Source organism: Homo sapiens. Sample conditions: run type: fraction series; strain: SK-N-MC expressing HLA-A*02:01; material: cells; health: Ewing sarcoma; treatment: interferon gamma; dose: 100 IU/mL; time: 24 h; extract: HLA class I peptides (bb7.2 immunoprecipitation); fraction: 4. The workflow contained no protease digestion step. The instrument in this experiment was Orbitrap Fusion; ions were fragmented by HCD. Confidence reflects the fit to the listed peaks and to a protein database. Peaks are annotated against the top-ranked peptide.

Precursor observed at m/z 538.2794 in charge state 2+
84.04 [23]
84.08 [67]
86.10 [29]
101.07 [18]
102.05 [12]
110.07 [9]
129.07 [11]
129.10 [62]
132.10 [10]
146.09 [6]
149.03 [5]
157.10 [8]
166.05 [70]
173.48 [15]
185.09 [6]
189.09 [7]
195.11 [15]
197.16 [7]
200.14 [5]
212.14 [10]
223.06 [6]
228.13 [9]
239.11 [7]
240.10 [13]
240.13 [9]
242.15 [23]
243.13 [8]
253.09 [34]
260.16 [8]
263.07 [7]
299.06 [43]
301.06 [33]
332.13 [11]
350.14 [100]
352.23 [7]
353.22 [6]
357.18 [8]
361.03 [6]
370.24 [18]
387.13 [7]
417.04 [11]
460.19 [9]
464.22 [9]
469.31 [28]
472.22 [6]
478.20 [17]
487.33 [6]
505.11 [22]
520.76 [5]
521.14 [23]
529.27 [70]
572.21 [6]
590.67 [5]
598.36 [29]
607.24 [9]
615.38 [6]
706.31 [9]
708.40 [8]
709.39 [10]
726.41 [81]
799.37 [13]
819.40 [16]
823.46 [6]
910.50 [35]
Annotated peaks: {"y1 +M(+15.99)": 166.05, "y2 +S": 253.09, "y3 +P": 350.14, "y4 +Q": 478.20, "y5 +E": 607.24, "y6 +V": 706.31, "b3 +KLQ": 370.24, "b4 +V": 469.31, "b5 +E": 598.36, "b6 +Q": 726.41, "b7 +P": 823.46, "b8 +S": 910.50, "y2-CH4SO": 189.09, "y3-H2O": 332.13, "y4-H2O": 460.19, "b3-H2O": 352.23, "b3-NH3": 353.22, "b6-H2O": 708.40, "b6-NH3": 709.39, "precursor-H2O++": 529.27, "int PS-CO": 157.10, "int PS": 185.09, "int QV-CO": 200.14, "int QV": 228.13, "int LQ": 242.15, "int QVE": 357.18, "immonium E-H2O": 84.04, "immonium K-NH3": 84.08, "immonium L/I": 86.10, "immonium Q": 101.07, "immonium E": 102.05}
Best match: KLQVEQPSM(+15.99)
Confidence in the match: secure
PTMs: oxidation on M9
Calculated monoisotopic mass: 1074.5379 Da
Precursor mass error: +5.9 ppm
Cleavages seen: 6 of 8
Protein match: Nesprin-1 (SYNE1, Q8NF91)
Organism: Homo sapiens